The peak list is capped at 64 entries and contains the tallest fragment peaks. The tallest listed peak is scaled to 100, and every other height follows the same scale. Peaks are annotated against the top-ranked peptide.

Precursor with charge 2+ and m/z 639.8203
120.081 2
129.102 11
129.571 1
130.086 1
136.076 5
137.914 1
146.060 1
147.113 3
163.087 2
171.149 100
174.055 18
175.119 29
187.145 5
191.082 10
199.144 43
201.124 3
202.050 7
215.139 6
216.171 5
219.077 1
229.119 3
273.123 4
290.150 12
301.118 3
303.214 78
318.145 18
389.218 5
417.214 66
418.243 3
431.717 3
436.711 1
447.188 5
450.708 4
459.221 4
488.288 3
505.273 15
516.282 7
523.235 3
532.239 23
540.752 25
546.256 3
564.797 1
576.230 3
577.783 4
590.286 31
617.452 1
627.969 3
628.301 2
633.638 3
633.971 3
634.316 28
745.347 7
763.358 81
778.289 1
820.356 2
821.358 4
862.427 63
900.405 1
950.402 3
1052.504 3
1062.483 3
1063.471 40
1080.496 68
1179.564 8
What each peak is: 171.149 [a(2)], 763.358 [y(6)], 303.214 [y(2)], 1080.496 [y(8)], 417.214 [b(3)], 862.427 [y(7)], 199.144 [b(2)], 1063.471 [y(8)-NH3], 590.286 [y(9)^2], 175.119 [y(1)], 634.316 [y(5)], 540.752 [y(8)^2], 532.239 [y(8)-NH3^2], 318.145 [int VW[Dioxidation]], 505.273 [y(4)], 290.150 [int VW[Dioxidation]-CO], 1179.564 [y(9)], 745.347 [y(6)-H2O], 516.282 [b(4)], 389.218 [a(3)], 447.188 [int W[Dioxidation]VE], 431.717 [y(7)^2], 229.119 [int VE], 418.243 [y(3)], 1062.483 [y(8)-H2O], 488.288 [a(4)], 576.230 [int W[Dioxidation]VEE], 546.256 [int VW[Dioxidation]VE], 201.124 [int VE-CO]
Top hit: VVW[Dioxidation]VEESDKR, fairly confident
Precursor error: +0.7 ppm
Bonds covered: 9 of 9
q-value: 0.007
Residues whose order the peaks leave open: none

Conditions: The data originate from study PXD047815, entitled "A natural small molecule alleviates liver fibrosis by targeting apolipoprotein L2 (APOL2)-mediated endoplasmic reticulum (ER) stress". The biological source of the sample is Homo sapiens. Recorded for this sample: strain: LX-2; material: cell lysate; treatment: TGF-β1. Enzyme: trypsin. Instrument: Q Exactive (fragmentation by HCD).